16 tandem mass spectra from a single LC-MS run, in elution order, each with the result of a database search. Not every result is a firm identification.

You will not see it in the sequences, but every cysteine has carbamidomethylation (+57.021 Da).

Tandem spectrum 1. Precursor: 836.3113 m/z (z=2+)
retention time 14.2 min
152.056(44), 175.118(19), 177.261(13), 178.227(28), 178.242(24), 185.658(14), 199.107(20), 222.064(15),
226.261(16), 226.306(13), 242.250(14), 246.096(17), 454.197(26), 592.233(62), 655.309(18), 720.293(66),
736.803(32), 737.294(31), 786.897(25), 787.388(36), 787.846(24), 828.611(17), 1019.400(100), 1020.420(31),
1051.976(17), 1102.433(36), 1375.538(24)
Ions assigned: {"y1": 175.118, "b2": 199.107, "b5-H2O": 454.197, "y4": 592.233, "y5": 720.293, "y13-H3PO4²⁺": 736.803, "y8": 1019.400, "y9-H3PO4": 1102.433, "y12-H3PO4": 1375.538}
Suggested sequence: TPGTDT[Phospho]PSDQPCCR
Assignment confidence: probable, 95%
Close rivals: none found

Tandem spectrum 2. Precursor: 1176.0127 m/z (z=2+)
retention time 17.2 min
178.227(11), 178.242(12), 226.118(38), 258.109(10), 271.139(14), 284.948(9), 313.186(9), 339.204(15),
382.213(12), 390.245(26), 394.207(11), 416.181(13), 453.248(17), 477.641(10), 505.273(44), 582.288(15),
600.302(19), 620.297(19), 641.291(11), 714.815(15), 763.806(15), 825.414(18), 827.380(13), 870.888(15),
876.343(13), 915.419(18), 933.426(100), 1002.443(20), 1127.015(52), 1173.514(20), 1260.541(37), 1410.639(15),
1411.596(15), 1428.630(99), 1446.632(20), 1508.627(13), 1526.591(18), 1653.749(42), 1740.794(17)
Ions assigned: {"internal PQ": 226.118, "internal GAE": 258.109, "internal AAGA": 271.139, "b4": 313.186, "y3": 390.245, "internal PQPA": 394.207, "y4": 505.273, "b7-H2O": 582.288, "b7": 600.302, "y5": 620.297, "y14-H3PO4²⁺": 714.815, "y14²⁺": 763.806, "b9": 825.414, "y16-H3PO4²⁺": 827.380, "y17-H3PO4²⁺": 870.888, "y8-H2O": 915.419, "y8": 933.426, "y9-H3PO4": 1002.443, "parent-H3PO4²⁺": 1127.015, "y11-H3PO4": 1173.514, "y12-H3PO4": 1260.541, "y14-H3PO4": 1428.630, "y14": 1526.591, "y16-H3PO4": 1653.749, "y17-H3PO4": 1740.794}
Suggested sequence: LAAGAESPQPASGNS[Phospho]PSEDDRSK
Assignment confidence: confident, 98%
Close rivals: none found

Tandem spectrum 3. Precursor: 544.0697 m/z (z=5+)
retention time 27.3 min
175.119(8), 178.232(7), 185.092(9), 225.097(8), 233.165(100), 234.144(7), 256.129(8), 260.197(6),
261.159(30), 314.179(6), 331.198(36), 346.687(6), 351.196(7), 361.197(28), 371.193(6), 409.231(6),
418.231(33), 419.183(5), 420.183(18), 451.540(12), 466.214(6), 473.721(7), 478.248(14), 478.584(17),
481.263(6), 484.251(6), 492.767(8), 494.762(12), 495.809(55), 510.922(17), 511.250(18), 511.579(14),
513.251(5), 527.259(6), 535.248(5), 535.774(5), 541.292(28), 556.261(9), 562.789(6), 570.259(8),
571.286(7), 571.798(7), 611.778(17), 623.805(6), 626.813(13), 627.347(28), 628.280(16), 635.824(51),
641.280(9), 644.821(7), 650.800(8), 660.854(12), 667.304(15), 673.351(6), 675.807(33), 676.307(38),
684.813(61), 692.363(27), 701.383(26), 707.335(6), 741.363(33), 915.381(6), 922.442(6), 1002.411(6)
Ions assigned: {"y1": 175.119, "b2": 225.097, "y5²⁺": 314.179, "y9³⁺": 361.197, "b13³⁺": 466.214, "b5-H2O": 478.248, "y8-NH3²⁺": 484.251, "y8²⁺": 492.767, "b10²⁺": 535.248, "y9²⁺": 541.292, "b12-H2O²⁺": 641.280, "y12²⁺": 660.854}
Suggested sequence: SHASLPSDHHETPPAAPDKNPQNIR
Assignment confidence: probable, 90%
Close rivals: none found

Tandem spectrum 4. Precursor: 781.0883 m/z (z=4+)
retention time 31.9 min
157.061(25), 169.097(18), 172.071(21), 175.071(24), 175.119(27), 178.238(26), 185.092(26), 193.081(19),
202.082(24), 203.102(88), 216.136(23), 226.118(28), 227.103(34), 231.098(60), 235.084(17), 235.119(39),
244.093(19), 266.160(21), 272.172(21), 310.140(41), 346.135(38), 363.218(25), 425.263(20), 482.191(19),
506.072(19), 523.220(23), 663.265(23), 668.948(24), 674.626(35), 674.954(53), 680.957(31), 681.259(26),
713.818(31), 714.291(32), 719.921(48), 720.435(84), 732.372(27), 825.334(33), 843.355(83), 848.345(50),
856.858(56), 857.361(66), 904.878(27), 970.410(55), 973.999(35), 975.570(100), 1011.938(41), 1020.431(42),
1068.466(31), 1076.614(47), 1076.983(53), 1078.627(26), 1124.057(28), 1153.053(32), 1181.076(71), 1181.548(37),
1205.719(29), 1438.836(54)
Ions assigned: {"y2-H2O": 175.071, "y2": 193.081, "b2": 216.136, "b6²⁺": 310.140, "internal SSGN": 346.135, "b13²⁺": 713.818, "b8-H2O": 825.334, "b8": 843.355, "b16-NH3²⁺": 848.345, "b16²⁺": 856.858, "b16²⁺ iso1": 857.361, "b19²⁺": 1020.431, "b10": 1068.466, "b20²⁺": 1076.983}
Suggested sequence: SKSDNSSHPQKDDGDNPETIMSSGNVNSSS
Assignment confidence: probable, 90%
Close rivals: none found

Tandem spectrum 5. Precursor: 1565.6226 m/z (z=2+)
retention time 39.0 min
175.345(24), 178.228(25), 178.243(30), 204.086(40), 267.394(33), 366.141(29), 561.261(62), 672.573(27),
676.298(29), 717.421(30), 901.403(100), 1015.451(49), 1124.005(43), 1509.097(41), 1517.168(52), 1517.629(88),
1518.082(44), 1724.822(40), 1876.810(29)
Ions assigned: {"y4": 561.261, "y5": 676.298, "y7": 901.403, "y8": 1015.451}
Suggested sequence: ESESDQEPEEEIGMTS[Phospho]EKNPQDEQER
Assignment confidence: possible, 40%
Close rivals: ESESDQEPEEEIGMT[Phospho]SEKNPQDEQER - unlikely, 10%; ESES[Phospho]DQEPEEEIGMTSEKNPQDEQER - unlikely, 5%; ES[Phospho]ESDQEPEEEIGMTSEKNPQDEQER - unlikely, 5%
The peaks do not settle the modification site.

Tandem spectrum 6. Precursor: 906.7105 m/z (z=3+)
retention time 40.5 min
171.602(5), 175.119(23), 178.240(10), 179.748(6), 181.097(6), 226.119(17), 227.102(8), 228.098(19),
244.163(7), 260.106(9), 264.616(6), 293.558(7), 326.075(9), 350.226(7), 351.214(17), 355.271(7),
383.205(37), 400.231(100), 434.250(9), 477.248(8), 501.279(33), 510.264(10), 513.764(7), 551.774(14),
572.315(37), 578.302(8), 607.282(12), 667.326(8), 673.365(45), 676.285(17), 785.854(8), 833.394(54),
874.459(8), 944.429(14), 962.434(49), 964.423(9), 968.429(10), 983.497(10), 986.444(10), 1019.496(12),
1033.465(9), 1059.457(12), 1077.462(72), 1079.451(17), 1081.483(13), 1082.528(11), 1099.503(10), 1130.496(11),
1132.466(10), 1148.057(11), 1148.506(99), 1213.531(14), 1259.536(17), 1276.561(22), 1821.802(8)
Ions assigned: {"y1": 175.119, "internal PQ": 226.119, "b3-H3PO4": 228.098, "internal MQ": 260.106, "b3": 326.075, "internal PPR": 351.214, "y3-NH3": 383.205, "y3": 400.231, "y4": 501.279, "y5": 572.315, "b6-H3PO4": 578.302, "y6": 673.365, "b6": 676.285, "y7": 833.394, "y8-H2O": 944.429, "y8": 962.434, "y9-H2O": 1059.457, "y9": 1077.462, "b11-H3PO4": 1099.503, "y10-H2O": 1130.496, "y10": 1148.506, "b12-H3PO4": 1213.531, "y11-NH3": 1259.536, "y11": 1276.561}
Suggested sequence: SGT[Phospho]PPRPGS[Phospho]VTNMQADECTATPQR
Assignment confidence: possible, 60%
Close rivals: SGT[Phospho]PPRPGSVT[Phospho]NMQADECTATPQR - unlikely, 20%; S[Phospho]GTPPRPGS[Phospho]VTNMQADECTATPQR - unlikely, 10%
The peaks do not settle the modification site.

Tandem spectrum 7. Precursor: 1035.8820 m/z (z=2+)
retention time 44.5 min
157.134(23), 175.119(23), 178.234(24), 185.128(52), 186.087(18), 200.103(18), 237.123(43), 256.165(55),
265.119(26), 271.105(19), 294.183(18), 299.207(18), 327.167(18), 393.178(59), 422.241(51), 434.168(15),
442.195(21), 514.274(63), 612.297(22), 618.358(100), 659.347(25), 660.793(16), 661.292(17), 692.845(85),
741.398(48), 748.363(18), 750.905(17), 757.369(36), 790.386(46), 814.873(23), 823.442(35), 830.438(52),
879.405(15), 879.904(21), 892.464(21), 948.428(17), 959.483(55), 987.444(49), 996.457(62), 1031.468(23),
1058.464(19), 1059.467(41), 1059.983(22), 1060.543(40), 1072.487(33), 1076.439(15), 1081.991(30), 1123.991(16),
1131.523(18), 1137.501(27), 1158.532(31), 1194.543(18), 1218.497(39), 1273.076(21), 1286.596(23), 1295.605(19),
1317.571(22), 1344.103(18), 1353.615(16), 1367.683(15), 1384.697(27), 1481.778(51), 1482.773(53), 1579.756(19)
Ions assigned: {"y1": 175.119, "y5": 514.274, "y10-H3PO4": 987.444, "y11-H3PO4": 1058.464, "y12-H3PO4": 1218.497, "y13-H3PO4": 1317.571}
Suggested sequence: SNCYMVCAGESMS[Phospho]PGQGR
Assignment confidence: possible, 60%
Close rivals: SNCYMVCAGES[Phospho]MSPGQGR - unlikely, 30%
The peaks do not settle the modification site.

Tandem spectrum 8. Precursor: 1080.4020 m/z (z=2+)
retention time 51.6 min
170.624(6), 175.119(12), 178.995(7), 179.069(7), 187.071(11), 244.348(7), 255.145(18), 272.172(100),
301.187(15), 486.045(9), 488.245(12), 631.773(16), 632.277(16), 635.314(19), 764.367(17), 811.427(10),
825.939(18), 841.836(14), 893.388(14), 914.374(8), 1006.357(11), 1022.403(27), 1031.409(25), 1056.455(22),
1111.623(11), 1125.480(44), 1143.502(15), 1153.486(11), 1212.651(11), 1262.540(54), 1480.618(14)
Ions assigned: {"y1": 175.119, "y2-NH3": 255.145, "y2": 272.172, "y4": 488.245, "y10-H3PO4²⁺": 631.773, "y10-H3PO4²⁺ iso1": 632.277, "y5": 635.314, "y14-H3PO4²⁺": 841.836, "y7": 893.388, "b9-H3PO4": 1006.357, "parent-H3PO4²⁺": 1031.409, "y8": 1056.455, "y9-H3PO4": 1125.480, "y10-H3PO4": 1262.540, "y12-H3PO4": 1480.618}
Suggested sequence: ESYSDSMHS[Phospho]YEEFSEPR
Assignment confidence: confident, 99%
Close rivals: none found

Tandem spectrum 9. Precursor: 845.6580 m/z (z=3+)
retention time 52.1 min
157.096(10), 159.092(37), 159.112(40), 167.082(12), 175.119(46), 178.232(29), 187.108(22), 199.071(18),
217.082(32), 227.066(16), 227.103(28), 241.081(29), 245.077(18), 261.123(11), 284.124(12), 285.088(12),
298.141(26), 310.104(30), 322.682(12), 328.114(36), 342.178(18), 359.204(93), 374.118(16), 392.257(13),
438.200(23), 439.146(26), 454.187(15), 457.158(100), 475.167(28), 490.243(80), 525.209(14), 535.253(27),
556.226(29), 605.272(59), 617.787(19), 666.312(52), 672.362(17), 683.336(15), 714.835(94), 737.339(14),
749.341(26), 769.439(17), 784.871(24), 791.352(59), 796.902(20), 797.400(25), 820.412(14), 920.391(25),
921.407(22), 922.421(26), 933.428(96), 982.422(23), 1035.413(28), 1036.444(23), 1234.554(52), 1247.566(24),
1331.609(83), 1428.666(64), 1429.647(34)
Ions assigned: {"W immonium": 159.092, "a2": 159.112, "y1": 175.119, "b2": 187.108, "b3-H2O": 284.124, "y3-NH3": 342.178, "y3": 359.204, "y4": 490.243, "y5": 605.272, "y6": 791.352, "y7": 920.391, "y8": 1035.413}
Suggested sequence: SVDTS[Phospho]VQTDDEDQDEWDMPSR
Assignment confidence: possible, 40%
Close rivals: SVDT[Phospho]SVQTDDEDQDEWDMPSR - unlikely, 20%; SVDTSVQT[Phospho]DDEDQDEWDMPSR - unlikely, 15%; S[Phospho]VDTSVQTDDEDQDEWDMPSR - unlikely, 10%
The peaks do not settle the modification site.

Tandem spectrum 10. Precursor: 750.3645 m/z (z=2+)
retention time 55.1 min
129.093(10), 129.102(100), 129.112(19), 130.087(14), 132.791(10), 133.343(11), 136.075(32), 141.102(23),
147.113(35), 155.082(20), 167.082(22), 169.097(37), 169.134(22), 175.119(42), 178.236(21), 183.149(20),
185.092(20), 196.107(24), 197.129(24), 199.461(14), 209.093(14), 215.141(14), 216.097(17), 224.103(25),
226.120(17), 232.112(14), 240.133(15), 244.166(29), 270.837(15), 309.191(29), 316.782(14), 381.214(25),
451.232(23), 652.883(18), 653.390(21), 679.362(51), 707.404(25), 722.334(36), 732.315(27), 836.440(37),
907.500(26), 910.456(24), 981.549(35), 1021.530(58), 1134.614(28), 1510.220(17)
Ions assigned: {"y1-H2O": 129.102, "y1-NH3": 130.087, "Y immonium": 136.075, "y1": 147.113, "y3": 381.214, "y6": 707.404, "y7": 836.440, "y8": 907.500, "y9": 1021.530, "y10": 1134.614}
Suggested sequence: TS[Phospho]PLNAEVVQYAK
Assignment confidence: likely, 75%
Close rivals: T[Phospho]SPLNAEVVQYAK - unlikely, 25%
The peaks do not settle the modification site.

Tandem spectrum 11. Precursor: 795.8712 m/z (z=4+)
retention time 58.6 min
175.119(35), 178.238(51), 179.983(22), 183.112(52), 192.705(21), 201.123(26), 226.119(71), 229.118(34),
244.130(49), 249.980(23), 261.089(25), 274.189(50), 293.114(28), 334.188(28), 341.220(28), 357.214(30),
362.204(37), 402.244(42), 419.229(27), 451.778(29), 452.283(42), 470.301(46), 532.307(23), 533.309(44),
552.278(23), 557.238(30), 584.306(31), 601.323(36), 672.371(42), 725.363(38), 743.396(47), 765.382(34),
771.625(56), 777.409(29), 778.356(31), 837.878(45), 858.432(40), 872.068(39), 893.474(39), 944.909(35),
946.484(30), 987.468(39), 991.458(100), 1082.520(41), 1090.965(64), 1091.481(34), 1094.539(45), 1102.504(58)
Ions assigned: {"a2": 201.123, "b2": 229.118, "internal DK": 244.130, "internal YE": 293.114, "internal PVH": 334.188, "b3": 357.214, "y3": 362.204, "b7²⁺": 402.244, "y4": 419.229, "b8²⁺": 451.778, "b4-H2O": 452.283, "b4": 470.301, "y5": 532.307, "b9²⁺": 533.309, "y7-H3PO4": 672.371, "internal PVHVYE": 725.363, "y8-H3PO4": 743.396, "y16-H3PO4²⁺": 837.878, "y9-H3PO4": 858.432, "y10-H3PO4": 987.468, "y20-H3PO4²⁺": 1090.965, "y11-H3PO4": 1102.504}
Suggested sequence: LDKLPVHVYEVDEEADKDEDAAS[Phospho]LGSQK
Assignment confidence: confident, 98%
Close rivals: none found

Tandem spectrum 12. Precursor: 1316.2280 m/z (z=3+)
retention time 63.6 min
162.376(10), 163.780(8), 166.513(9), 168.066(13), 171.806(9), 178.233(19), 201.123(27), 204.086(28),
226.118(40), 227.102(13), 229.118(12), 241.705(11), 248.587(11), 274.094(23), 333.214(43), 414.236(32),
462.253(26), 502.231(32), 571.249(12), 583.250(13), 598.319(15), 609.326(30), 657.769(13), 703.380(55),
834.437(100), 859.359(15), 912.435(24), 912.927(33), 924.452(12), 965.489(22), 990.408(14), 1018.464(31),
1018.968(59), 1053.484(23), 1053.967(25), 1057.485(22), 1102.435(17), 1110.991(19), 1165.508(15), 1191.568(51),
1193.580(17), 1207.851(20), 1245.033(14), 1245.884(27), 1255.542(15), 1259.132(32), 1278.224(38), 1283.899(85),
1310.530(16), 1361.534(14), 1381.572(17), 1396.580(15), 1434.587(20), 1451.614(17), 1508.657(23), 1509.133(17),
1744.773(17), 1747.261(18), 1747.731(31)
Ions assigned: {"a2": 201.123, "b2": 229.118, "y3": 333.214, "b4": 414.236, "y4": 462.253, "internal PQFE": 502.231, "b6": 598.319, "y5": 609.326, "y7": 834.437, "y16²⁺": 912.435, "b9-H2O": 924.452, "y8": 965.489, "y18²⁺": 1018.464, "y18²⁺ iso1": 1018.968, "b10": 1057.485, "y10": 1191.568, "b12-H2O": 1255.542, "b17": 1744.773}
Suggested sequence: DLKGPSSQEDESGGLEDS[Phospho]PDRGACSTPEMPQFESVK
Assignment confidence: likely, 65%
Close rivals: DLKGPSSQEDES[Phospho]GGLEDSPDRGACSTPEMPQFESVK - unlikely, 15%
The peaks do not settle the modification site.

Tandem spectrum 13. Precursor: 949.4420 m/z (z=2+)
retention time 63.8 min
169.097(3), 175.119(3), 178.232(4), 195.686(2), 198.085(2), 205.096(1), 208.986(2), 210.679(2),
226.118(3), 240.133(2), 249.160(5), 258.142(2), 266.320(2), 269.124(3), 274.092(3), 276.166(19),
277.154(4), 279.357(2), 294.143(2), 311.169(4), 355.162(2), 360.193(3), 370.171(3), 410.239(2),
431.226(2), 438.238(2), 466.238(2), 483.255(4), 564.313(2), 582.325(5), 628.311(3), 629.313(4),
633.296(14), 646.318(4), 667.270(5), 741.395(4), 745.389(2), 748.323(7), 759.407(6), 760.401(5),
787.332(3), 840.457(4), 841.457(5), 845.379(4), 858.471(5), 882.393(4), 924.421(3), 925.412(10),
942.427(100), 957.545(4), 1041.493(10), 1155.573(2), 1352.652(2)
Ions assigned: {"y1": 175.119, "a2": 249.160, "y2": 276.166, "b2": 277.154, "b3-H3PO4": 360.193, "b4-H3PO4": 431.226, "y5": 633.296, "b6-H3PO4": 646.318, "internal PPDNQD": 667.270, "y6": 748.323, "b7-H3PO4": 759.407, "y7": 845.379, "b8-H3PO4": 858.471, "y8-H2O": 924.421, "y8": 942.427, "y9": 1041.493, "y12-NH3": 1352.652}
Suggested sequence: YLT[Phospho]ASQLVPPDNQDTR
Assignment confidence: likely, 65%
Close rivals: YLTAS[Phospho]QLVPPDNQDTR - unlikely, 30%
The peaks do not settle the modification site.

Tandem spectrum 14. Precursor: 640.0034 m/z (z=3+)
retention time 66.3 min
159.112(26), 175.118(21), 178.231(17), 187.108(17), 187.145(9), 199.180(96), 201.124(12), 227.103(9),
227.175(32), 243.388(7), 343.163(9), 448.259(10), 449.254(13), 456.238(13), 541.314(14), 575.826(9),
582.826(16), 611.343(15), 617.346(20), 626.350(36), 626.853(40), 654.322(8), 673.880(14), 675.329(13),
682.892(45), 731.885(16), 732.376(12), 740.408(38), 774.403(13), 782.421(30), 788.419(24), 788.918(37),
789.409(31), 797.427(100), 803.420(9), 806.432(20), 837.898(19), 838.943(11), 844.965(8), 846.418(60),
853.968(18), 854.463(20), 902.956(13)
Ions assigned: {"y1": 175.118, "a2": 199.180, "internal IS": 201.124, "b2": 227.175, "internal LND": 343.163, "y7²⁺": 449.254, "b4": 456.238, "y9²⁺": 541.314, "y10-H3PO4²⁺": 582.826, "y11-H3PO4²⁺": 626.350, "y11-H3PO4²⁺ iso1": 626.853, "y11²⁺": 675.329, "y12-H3PO4²⁺": 682.892, "y12²⁺": 731.885, "y13-H3PO4²⁺": 740.408, "y14-H3PO4²⁺": 797.427, "y14-NH3²⁺": 837.898, "y14²⁺": 846.418, "y15-H3PO4²⁺": 853.968, "y15-H3PO4²⁺ iso1": 854.463, "y15²⁺": 902.956}
Suggested sequence: LLNDIST[Phospho]ALRNPNIQR
Assignment confidence: likely, 75%
Close rivals: LLNDIS[Phospho]TALRNPNIQR - unlikely, 25%
The peaks do not settle the modification site.

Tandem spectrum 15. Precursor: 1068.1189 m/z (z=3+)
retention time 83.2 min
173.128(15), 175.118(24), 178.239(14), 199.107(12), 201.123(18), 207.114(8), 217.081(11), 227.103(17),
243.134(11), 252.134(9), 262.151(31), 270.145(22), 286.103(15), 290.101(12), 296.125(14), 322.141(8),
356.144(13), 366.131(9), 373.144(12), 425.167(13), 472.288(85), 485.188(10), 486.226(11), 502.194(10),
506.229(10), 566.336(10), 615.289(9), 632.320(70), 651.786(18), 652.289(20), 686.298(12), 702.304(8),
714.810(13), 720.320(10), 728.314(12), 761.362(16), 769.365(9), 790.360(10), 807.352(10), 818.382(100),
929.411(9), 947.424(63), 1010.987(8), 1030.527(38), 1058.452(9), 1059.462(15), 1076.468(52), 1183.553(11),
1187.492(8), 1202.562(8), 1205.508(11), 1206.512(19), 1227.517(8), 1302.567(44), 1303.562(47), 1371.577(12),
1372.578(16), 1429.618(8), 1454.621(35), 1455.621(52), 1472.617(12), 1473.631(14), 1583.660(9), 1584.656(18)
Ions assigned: {"a2": 173.128, "y1": 175.118, "internal PE-CO": 199.107, "b2": 201.123, "internal SE": 217.081, "internal PE": 227.103, "internal LE": 243.134, "y2": 262.151, "b3-H2O": 270.145, "internal SSD": 290.101, "internal SFS": 322.141, "internal PEE": 356.144, "internal SDY": 366.131, "y4": 472.288, "internal PEEE": 485.188, "y5-NH3": 615.289, "y5": 632.320, "y11²⁺": 651.786, "y11²⁺ iso1": 652.289, "y12-H3PO4²⁺": 686.298, "b7-H2O": 720.320, "y6": 761.362, "b8-H2O": 807.352, "y7": 818.382, "y8-H2O": 929.411, "y8": 947.424, "y9-H2O": 1058.452, "y9": 1076.468, "y10-H2O": 1187.492, "y10": 1205.508, "y11": 1302.567, "y11 iso1": 1303.562, "y12-H3PO4": 1371.577, "b13-H2O": 1372.578}
Suggested sequence: ISSESFSSLSSDYLETS[Phospho]PEEEGECPLSR
Assignment confidence: probable, 90%
Close rivals: none found

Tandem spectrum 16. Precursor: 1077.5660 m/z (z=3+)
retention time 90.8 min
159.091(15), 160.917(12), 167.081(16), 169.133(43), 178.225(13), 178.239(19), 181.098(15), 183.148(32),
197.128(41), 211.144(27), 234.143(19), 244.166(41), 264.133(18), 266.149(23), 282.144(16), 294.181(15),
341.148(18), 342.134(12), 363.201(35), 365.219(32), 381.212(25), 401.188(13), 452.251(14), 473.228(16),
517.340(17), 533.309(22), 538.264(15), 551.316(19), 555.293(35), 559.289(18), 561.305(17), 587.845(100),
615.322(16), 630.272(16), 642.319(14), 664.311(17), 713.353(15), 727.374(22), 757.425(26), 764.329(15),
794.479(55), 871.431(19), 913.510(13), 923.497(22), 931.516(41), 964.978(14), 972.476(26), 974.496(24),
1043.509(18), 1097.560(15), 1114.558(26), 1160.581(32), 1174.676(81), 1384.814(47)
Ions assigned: {"y2": 244.166, "internal PPS-H2O": 264.133, "internal PAP": 266.149, "internal PPS": 282.144, "internal PVP": 294.181, "internal PAPV": 365.219, "internal PPSV": 381.212, "internal PSVPA": 452.251, "internal PAPVSV": 551.316, "internal PPPTPA": 561.305, "y12²⁺": 587.845, "b7": 630.272, "y8": 794.479, "y12": 1174.676, "y14": 1384.814}
Suggested sequence: SADTPSAPS[Phospho]PPPTPAPVPVPLPPSVPAPVSVPK
Assignment confidence: possible, 40%
Close rivals: SADTPSAPSPPPT[Phospho]PAPVPVPLPPSVPAPVSVPK - unlikely, 15%
The peaks do not settle the modification site.

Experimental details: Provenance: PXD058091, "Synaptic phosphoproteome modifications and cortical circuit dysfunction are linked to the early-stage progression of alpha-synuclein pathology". Source organism: Mus musculus. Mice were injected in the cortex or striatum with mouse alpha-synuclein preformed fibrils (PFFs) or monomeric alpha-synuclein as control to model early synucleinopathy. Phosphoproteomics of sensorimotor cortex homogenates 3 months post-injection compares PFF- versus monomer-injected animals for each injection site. Sample details: strain: C57; material: sensorimotor cortex homogenate; treatment: alpha-synuclein preformed fibrils; time: 3 months post-injection; extract: phosphopeptide enrichment (PolyMAC). The protein sample was treated with trypsin for digestion. Note that the data were acquired on Orbitrap Fusion Lumos with HCD fragmentation.